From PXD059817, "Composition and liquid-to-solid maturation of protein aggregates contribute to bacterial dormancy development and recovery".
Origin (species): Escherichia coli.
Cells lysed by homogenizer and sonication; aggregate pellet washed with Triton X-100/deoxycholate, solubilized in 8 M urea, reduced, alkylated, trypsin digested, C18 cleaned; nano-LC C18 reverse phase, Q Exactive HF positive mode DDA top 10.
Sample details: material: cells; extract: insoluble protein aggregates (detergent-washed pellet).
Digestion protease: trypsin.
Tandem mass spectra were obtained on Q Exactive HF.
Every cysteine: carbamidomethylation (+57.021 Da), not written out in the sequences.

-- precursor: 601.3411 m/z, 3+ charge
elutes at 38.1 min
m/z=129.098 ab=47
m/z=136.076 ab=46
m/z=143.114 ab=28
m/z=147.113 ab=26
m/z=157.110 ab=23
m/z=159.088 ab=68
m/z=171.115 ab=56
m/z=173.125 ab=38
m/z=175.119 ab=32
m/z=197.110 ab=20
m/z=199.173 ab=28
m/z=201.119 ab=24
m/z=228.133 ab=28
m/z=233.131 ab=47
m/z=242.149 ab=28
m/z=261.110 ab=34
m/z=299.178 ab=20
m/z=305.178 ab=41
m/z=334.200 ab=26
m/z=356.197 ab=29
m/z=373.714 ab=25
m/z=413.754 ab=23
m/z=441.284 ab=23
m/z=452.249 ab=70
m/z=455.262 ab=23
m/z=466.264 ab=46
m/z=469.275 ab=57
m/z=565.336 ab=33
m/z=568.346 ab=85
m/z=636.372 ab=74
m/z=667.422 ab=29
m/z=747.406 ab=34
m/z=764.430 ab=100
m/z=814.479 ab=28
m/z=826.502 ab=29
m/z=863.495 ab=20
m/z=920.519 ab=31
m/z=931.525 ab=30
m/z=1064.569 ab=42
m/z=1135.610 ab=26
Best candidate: LGAAGVVVAGSGVQAIFGTK
How sure: 99%
Other possibilities: none in contention
Modified residues: none
Formula: C81H136N22O24
Mass error: -4.6 ppm
Backbone bonds with an ion: 14 of 19
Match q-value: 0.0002
Taxon: Escherichia coli
Order taken from the database: L1-G2, A4-V6, G10-S11, G18-T19
Assigned peaks: 764.430 is y7, 568.346 is b7, 636.372 is y6, 452.249 is y4, 469.275 is b6, 171.115 is b2, 1064.569 is y11, 305.178 is y3, 747.406 is y7-NH3, 565.336 is y5, 920.519 is y9, 667.422 is b8, 228.133 is VQ internal, 242.149 is b3, 147.113 is y1, 1135.610 is y12, 373.714 is y7-H2O++, 441.284 is a6, 863.495 is y8